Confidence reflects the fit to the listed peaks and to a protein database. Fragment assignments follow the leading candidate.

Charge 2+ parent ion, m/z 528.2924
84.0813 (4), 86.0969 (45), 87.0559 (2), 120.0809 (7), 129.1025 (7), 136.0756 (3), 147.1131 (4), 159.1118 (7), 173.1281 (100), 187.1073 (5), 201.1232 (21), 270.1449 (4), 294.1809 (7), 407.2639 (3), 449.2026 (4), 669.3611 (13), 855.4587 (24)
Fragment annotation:
m/z 147.1131: y1+
m/z 294.1809: y2+
m/z 407.2639: y3+
m/z 669.3611: y5+
m/z 855.4587: y7+
m/z 201.1232: b2+
m/z 129.1025: y1-H2O+
m/z 270.1449: b3-H2O+
m/z 173.1281: a2+
m/z 159.1118: int. SV-CO
m/z 187.1073: int. SV
m/z 449.2026: int. SVFD
m/z 84.0813: imm K-NH3
m/z 86.0969: imm L/I
m/z 120.0809: imm F
Matches: {"SLSVFDLFK": "very high"}
Mods: none | Molecular formula: C51H78N10O14 | Calculated mass: 1054.5699 Da | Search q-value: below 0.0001 | Organism: Pseudomonas putida | Neutral mass: 1054.570 Da | Order taken from the database: S1-L2, S3-V4, F5-D6

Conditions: Sample origin: Pseudomonas putida KT2440. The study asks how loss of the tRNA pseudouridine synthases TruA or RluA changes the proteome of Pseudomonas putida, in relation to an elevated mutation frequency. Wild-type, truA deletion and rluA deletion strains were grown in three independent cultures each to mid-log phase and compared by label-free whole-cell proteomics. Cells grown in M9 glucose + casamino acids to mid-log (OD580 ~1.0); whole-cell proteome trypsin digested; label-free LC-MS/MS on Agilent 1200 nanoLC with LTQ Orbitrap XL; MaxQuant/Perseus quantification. Enzyme: trypsin. Run on LTQ Orbitrap XL.